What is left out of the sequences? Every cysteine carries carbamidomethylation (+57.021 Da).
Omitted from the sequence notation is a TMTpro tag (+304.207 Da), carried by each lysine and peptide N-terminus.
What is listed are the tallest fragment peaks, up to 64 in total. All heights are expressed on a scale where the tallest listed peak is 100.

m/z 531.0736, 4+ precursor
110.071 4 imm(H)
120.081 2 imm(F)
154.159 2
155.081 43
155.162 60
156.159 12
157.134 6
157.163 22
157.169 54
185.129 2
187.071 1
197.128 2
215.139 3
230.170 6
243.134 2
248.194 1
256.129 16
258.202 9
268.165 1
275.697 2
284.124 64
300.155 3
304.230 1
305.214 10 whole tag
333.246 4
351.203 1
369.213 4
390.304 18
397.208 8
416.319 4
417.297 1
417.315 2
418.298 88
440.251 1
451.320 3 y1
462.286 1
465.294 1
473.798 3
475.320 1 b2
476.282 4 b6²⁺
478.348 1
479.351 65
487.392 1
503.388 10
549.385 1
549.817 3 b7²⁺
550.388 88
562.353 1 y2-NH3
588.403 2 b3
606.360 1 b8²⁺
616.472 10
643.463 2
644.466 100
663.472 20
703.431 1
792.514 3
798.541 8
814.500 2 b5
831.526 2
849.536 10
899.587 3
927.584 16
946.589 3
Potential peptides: {"GLLPEHFLFLAQK": 0.90}
PTMs: only the fixed ones
Chemical formula: C90[13C]14H163N19[15N]4O23
Theoretical neutral mass: 2120.2643 Da
Error: +0.5 ppm
Matched intensity: 4%
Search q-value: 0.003
Protein match: Signal transducer and activator of transcription 6 (STAT6, P42226)
Species: Homo sapiens
Measured neutral mass: 2120.265 Da

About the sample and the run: Species sampled: Homo sapiens. The protease used was trypsin. Fragmentation: HCD; instrument: Orbitrap Exploris 480.